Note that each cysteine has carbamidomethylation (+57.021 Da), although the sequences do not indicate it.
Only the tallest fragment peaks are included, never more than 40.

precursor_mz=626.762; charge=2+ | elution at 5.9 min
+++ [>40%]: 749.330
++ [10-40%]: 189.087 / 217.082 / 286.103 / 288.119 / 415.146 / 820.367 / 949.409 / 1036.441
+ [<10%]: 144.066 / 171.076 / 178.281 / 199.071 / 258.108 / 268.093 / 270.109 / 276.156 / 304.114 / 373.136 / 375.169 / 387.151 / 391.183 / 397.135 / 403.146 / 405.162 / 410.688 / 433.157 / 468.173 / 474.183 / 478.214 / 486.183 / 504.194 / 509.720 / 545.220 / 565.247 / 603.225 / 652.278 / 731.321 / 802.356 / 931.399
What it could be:
  DTSEAPSSSDEK, confident
Chemical formula: C48H77N13O26; Calculated monoisotopic mass: 1251.5103 Da; Matched intensity: 90%; Cleavages seen: 9 of 11; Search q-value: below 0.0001
Peak annotations: 276.16 -> y2, 391.18 -> y3, 478.21 -> y4, 565.25 -> y5, 652.28 -> y6, 749.33 -> y7, 375.17 -> y7++, 820.37 -> y8, 410.69 -> y8++, 949.41 -> y9, 1036.44 -> y10, 217.08 -> b2, 304.11 -> b3, 433.16 -> b4, 504.19 -> b5, 731.32 -> y7-H2O, 802.36 -> y8-H2O, 931.40 -> y9-H2O, 509.72 -> y10-H2O++, 199.07 -> b2-H2O, 286.10 -> b3-H2O, 415.15 -> b4-H2O, 486.18 -> b5-H2O, 189.09 -> a2, 405.16 -> a4, 270.11 -> internal SEA-H2O, 288.12 -> internal SEA, 474.18 -> internal PSSSD, 603.23 -> internal PSSSDE

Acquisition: Species in the dataset: Homo sapiens and Mus musculus. Conditions of this sample: genotype: JMJD5 catalytically dead mutant. Protease used: trypsin. Peptides were fragmented with HCD and the spectra were recorded on Orbitrap Fusion Lumos.